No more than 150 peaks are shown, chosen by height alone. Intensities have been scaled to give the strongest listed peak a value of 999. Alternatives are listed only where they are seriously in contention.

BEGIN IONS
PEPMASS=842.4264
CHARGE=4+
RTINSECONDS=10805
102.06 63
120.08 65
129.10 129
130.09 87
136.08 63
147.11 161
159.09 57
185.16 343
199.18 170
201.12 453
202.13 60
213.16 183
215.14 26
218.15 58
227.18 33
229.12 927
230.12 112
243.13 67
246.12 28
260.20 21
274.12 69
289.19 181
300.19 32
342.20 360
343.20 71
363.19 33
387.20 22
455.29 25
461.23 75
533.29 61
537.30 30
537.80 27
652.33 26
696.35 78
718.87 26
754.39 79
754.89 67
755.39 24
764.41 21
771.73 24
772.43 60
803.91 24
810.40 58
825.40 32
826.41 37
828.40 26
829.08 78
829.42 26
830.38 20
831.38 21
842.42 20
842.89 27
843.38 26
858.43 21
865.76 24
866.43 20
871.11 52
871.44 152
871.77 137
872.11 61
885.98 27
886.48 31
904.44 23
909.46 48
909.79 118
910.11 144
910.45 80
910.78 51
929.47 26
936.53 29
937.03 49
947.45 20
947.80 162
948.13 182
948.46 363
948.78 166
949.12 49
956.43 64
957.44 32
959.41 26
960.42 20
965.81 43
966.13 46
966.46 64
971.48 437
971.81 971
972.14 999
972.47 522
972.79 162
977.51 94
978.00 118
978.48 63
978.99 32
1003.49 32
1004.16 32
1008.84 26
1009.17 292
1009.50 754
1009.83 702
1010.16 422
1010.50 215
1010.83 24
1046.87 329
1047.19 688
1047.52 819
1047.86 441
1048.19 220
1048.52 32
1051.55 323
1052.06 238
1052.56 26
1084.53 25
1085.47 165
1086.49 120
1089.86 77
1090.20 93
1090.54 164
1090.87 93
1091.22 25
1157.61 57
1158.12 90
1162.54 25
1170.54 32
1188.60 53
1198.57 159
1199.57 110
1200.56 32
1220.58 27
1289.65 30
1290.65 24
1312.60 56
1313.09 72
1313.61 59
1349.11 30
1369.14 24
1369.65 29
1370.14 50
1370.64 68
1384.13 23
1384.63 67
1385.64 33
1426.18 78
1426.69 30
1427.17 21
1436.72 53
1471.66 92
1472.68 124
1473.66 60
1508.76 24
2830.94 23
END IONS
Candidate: VEIIAN(deam)DQGNRTTPSYVAFTDTERLIGDAAK (low, 40%) or VEIIANDQ(deam)GNRTTPSYVAFTDTERLIGDAAK (very low, 30%) or VEIIANDQGN(deam)RTTPSYVAFTDTERLIGDAAK (very low, 25%)
Same sequence; the site is what is uncertain.
Precursor neutral mass: 3365.676 Da
Interpreted peaks under the best match: 102.06 Imm-E, 120.08 Imm-F, 129.10 y1-H2O, 130.09 y1-NH3, 136.08 Imm-Y, 147.11 y1, 201.12 a2, 202.13 a2+i, 218.15 y2, 229.12 b2, 230.12 b2+i, 289.19 y3, 342.20 b3, 343.20 b3+i, 387.20 int. TER, 455.29 b4, 461.23 y5, 537.30 y10^2, 537.80 y10^2+i, 718.87 y13^2, 754.39 y14^2, 754.89 y14^2+i, 755.39 y14^2+2i, 803.91 y15^2, 866.43 b8-H2O, 871.11 y24^3, 871.44 y24^3+i, 871.77 y24^3+2i, 872.11 y24^3+3i, 909.46 y25^3, 909.79 y25^3+i, 947.80 y26^3, 948.13 y26^3+i, 948.46 y26^3+2i, 971.48 y27^3, 971.81 y27^3+i, 972.14 y27^3+2i, 972.47 y27^3+3i, 977.51 y18^2, 978.00 y18^2+i, 1009.17 y28^3, 1009.50 y28^3+i, 1009.83 y28^3+2i, 1010.16 y28^3+3i, 1046.87 y29^3, 1089.86 y30^3, 1090.20 y30^3+i, 1090.54 y30^3+2i, 1090.87 y30^3+3i, 1188.60 y11, 1289.65 y12, 1290.65 y12+i, 1436.72 y13

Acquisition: The origin of the sample is Homo sapiens. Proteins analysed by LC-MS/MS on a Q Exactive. Conditions of this sample: method: Q Exactive, LC-MS/MS. Protease: trypsin. Which fragmentation method? HCD.